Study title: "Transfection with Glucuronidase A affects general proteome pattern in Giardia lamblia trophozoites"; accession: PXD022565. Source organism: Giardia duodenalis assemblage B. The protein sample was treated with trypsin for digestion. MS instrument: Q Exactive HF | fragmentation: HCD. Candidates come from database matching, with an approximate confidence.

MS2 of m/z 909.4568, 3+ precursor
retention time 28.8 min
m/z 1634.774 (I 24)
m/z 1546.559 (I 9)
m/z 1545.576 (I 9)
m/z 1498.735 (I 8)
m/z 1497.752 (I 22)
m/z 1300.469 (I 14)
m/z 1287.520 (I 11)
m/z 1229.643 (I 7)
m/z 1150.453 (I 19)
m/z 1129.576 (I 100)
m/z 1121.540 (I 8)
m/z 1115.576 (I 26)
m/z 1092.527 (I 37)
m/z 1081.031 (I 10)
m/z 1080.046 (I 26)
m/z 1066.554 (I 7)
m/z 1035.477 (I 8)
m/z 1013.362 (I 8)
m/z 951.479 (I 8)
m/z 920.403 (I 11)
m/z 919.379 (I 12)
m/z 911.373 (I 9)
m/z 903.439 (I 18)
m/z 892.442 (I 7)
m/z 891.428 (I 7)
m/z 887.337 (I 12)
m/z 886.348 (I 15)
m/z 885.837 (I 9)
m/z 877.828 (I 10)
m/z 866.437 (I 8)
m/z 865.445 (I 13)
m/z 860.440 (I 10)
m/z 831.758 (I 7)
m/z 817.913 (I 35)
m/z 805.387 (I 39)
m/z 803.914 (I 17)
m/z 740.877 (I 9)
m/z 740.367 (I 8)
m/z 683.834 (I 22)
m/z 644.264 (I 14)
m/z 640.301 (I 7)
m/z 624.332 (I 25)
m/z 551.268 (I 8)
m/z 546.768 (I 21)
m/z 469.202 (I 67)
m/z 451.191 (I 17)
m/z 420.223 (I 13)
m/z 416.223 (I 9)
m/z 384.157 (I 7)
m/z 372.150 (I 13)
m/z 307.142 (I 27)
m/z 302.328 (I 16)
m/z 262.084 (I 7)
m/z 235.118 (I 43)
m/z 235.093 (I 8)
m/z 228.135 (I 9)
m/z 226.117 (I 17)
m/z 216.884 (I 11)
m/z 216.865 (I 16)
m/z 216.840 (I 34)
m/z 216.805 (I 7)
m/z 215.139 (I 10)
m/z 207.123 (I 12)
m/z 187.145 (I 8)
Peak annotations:
235.093 y2
372.150 y3
469.202 y4
1092.527 y11
546.768 y11^2
1497.752 b15
817.913 b16^2
866.437 b17^2
1080.046 b22^2
1129.576 b23^2
451.191 y4-H2O
683.834 b14-H2O^2
740.877 b15-NH3^2
903.439 precursor-H2O^3
Call: HREVTGSALSTSASLHPPTASAVPHSE (90%)
Molecular formula: C115H184N36O41; Precursor mass error: +2.4 ppm; Intensity explained: 38%; Bonds covered: 7 of 26; Residues the ladder does not order: H1-L15, P18-A22, S26-E27